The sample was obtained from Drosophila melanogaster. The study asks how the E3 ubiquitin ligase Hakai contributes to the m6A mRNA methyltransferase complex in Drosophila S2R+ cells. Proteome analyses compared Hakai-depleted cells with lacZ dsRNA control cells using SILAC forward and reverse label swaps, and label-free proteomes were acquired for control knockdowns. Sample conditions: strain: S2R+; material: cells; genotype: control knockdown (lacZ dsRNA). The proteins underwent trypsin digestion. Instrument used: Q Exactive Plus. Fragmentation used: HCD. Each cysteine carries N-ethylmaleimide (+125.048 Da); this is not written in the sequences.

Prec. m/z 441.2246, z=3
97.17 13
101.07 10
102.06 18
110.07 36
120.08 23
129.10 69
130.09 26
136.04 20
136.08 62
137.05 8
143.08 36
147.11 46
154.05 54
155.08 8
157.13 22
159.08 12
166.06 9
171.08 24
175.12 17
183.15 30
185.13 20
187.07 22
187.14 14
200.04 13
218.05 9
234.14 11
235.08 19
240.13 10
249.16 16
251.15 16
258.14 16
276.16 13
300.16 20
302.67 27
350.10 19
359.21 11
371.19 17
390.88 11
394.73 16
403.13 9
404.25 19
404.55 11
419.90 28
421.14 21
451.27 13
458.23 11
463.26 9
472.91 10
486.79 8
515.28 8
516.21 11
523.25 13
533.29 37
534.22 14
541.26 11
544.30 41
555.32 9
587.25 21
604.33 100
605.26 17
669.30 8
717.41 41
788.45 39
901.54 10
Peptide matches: {"SM(ox)DALALAEKEK": "probable, 90%"}
Share of listed intensity explained: 64%; Bonds covered: 10 of 11; Measured neutral mass: 1320.652 Da
Peak labels: y1 = 147.11, y2 = 276.16, y3 = 404.25, y4 = 533.29, y5 = 604.33, y5^2+ = 302.67, y6 = 717.41, y6^2+ = 359.21, y7 = 788.45, y7^2+ = 394.73, y8 = 901.54, y8^2+ = 451.27, y9^2+ = 486.79, y10^2+ = 544.30, b2 = 235.08, b3 = 350.10, b4 = 421.14, b5 = 534.22, b6 = 605.26, y1-H2O = 129.10, y1-NH3 = 130.09, y2-H2O = 258.14, y4-H2O = 515.28, b2-CH4SO = 171.08, b4-H2O = 403.13, b5-H2O = 516.21, b6-CH4SO = 541.26, b6-H2O = 587.25, precursor-CH4SO^3+ = 419.90, internal AL-CO = 157.13, internal DA-CO = 159.08, internal AL = 185.13, internal DA = 187.07, internal DAL = 300.16, internal DALA = 371.19, internal AEKE = 458.23, E immonium = 102.06